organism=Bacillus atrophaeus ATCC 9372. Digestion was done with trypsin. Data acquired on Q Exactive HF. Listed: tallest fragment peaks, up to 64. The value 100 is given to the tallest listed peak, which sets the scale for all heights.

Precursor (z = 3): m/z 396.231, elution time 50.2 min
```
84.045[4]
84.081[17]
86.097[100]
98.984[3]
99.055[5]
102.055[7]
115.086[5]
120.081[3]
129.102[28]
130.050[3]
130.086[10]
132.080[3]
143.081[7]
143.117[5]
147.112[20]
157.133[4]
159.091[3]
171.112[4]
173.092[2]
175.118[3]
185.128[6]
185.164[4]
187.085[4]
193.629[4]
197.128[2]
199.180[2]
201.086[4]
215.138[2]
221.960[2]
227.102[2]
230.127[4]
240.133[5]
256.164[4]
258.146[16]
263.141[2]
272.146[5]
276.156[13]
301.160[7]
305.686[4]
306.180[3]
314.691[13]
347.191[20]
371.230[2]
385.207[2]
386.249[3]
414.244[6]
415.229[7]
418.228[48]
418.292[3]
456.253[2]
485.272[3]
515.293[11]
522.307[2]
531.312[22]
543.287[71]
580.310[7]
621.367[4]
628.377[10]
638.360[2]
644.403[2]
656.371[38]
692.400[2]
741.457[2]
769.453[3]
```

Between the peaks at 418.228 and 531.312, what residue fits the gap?
Delta = 113.084; match: leucine or isoleucine (L/I) (residue mass 113.084).

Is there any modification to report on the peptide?
No, none.

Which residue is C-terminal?
K, that is, lysine.

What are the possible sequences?
SGRLEILAAEK [very strong]

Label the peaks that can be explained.
y1+ at 147.112, y2+ at 276.156, y3+ at 347.191, y4+ at 418.228, y5+ at 531.312, b3+ at 301.160, b4+ at 414.244, b5+ at 543.287, b5++ at 272.146, b6+ at 656.371, b7+ at 769.453, y1-H2O+ at 129.102, y1-NH3+ at 130.086, y2-H2O+ at 258.146, b5-H2O++ at 263.141, b6-H2O+ at 638.360, a4+ at 386.249, a5+ at 515.293, a6+ at 628.377, a7+ at 741.457, int(AA-CO) at 115.086, int(AA) at 143.081, int(LA-CO) at 157.133, int(AE-CO) at 173.092, int(LA) at 185.128, int(AE) at 201.086, int(LAA) at 256.164, int(LAAE) at 385.207, int(GRLE) at 456.253, imm(E-H2O) at 84.045, imm(K-NH3) at 84.081, imm(L/I) at 86.097, imm(E) at 102.055

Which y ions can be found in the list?
y1, y2, y3, y4 and y5.

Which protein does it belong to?
superoxide dismutase (BATR1942_08335, A0ABM5LXD3), residues 210 to 220.